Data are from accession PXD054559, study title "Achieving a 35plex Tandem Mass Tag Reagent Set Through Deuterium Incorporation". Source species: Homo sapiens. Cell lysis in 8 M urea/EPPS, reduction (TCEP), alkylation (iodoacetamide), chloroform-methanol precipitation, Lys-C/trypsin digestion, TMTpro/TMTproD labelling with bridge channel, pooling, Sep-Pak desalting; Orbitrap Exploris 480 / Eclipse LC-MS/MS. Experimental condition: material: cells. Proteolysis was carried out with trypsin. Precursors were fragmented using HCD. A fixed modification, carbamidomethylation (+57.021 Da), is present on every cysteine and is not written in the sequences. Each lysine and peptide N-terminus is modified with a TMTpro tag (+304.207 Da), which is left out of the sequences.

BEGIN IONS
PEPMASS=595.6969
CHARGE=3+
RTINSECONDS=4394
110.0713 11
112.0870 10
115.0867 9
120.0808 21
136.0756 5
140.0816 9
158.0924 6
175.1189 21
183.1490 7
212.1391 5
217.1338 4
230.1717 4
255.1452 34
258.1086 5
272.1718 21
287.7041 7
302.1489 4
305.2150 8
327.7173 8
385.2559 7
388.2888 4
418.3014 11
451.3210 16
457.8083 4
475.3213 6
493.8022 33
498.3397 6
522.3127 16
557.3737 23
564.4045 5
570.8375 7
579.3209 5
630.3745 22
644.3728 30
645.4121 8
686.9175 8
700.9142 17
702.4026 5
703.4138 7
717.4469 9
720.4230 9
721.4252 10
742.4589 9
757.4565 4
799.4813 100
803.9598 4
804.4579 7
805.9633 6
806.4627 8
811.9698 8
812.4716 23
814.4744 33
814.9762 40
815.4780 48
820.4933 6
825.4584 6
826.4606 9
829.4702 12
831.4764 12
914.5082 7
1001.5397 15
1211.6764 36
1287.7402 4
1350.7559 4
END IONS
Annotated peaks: 175.1189 [y1], 272.1718 [y2], 385.2559 [y3], 498.3397 [y4], 645.4121 [y5], 742.4589 [y6], 799.4813 [y7], 914.5082 [y8], 1001.5397 [y9], 1211.6764 [y11], 418.3014 [b1], 287.7041 [b2^2], 493.8022 [b6^2], 522.3127 [b7^2], 570.8375 [b8^2], 1287.7402 [b9], 644.3728 [b9^2], 700.9142 [b10^2], 757.4565 [b11^2], 158.0924 [y1-17], 255.1452 [y2-17], 1350.7559 [y12-17], 557.3737 [b2-17], 327.7173 [b3-17^2], 302.1489 [int(GPF)], 112.0870 [imm(R-17)], 120.0808 [imm(F)], 305.2150 [whole tag]
Candidates, best first:
  LRPLSDGPFLLPR | confident, 99%
Modifications: only the fixed ones
Precursor error: +3.1 ppm
Share of listed intensity explained: 55%
Backbone bonds with an ion: 11 of 12
Residues whose order the peaks leave open: P3-L4